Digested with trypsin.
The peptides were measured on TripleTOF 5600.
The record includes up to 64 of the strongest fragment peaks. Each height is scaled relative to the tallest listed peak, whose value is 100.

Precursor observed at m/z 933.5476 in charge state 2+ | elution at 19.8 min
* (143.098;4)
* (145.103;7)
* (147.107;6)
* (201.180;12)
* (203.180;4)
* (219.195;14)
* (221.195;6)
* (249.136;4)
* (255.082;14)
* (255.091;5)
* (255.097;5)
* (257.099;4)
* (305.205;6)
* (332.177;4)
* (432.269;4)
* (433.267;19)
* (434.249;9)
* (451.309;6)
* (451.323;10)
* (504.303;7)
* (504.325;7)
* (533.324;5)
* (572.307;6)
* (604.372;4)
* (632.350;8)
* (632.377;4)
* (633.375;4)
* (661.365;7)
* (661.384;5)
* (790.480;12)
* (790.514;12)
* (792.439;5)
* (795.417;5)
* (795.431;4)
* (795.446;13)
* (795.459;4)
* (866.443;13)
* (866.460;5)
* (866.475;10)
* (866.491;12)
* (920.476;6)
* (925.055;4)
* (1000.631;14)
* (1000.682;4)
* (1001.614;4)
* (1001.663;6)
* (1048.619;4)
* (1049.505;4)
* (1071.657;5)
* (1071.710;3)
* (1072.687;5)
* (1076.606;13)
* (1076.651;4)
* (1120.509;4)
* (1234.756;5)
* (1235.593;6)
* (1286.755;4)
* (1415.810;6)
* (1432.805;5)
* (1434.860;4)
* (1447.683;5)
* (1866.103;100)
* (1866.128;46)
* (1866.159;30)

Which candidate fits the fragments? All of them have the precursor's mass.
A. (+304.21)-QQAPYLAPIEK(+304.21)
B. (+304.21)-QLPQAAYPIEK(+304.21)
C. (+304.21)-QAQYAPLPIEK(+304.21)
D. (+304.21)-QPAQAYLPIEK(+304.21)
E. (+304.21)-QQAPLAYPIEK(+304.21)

Answer C: (+304.21)-QAQYAPLPIEK(+304.21). Count the b and y ions that match: 7 for A, 5 for B, 12 for C, 6 for D and 7 for E.

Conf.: 99%
Assignments:
1866.103 → prec
433.267 → b1
1000.631 → y6
1076.606 → b7
451.323 → y1
504.303 → b2
1415.810 → b10
1071.657 → y7
1234.756 → y8
866.460 → b5
795.431 → b4
604.372 → a3
925.055 → prec-NH3(2+)
632.377 → b3
1286.755 → b9